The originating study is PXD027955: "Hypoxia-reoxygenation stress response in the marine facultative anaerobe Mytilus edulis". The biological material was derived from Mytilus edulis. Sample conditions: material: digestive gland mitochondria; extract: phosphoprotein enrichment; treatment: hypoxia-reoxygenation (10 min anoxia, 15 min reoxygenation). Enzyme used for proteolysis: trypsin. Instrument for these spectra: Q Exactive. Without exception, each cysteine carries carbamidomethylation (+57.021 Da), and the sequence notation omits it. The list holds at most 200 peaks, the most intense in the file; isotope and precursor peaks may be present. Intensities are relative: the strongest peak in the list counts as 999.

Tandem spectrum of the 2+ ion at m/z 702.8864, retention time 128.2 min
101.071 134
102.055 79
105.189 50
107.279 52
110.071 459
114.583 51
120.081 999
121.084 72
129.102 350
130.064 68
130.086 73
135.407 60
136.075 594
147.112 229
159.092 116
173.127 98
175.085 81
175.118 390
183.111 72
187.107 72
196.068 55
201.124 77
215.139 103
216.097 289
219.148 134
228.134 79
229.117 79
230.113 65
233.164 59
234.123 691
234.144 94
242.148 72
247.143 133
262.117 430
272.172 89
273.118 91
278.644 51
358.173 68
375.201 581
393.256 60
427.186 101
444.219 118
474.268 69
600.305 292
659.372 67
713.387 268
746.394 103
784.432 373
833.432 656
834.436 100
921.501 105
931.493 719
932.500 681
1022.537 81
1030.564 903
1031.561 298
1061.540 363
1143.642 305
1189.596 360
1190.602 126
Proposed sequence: NFIVFAIGVGPDR, high, 99%
Mods: none | Elemental formula: C66H101N17O17 | Calculated mass: 1403.7561 Da | Share of listed intensity explained: 58% | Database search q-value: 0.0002 | From protein: COL6A (MEDL_55985, A0A8S3UND7) | Species: Mytilus edulis | Precursor neutral mass: 1403.758 Da
Labelled peaks:
mz,ion
120.081,Imm-F
121.084,Imm-F 13C
175.118,y(1)
219.148,VF-CO internal
234.123,a(2)
242.148,AIG internal
247.143,VF internal
262.117,b(2)
273.118,y(2)-NH3
358.173,b(3)-NH3
375.201,b(3)
427.186,y(4)-NH3
444.219,y(4)
474.268,b(4)
600.305,y(6)
713.387,y(7)
784.432,y(8)
931.493,y(9)
932.500,y(9) 13C
1030.564,y(10)
1031.561,y(10) 13C
1143.642,y(11)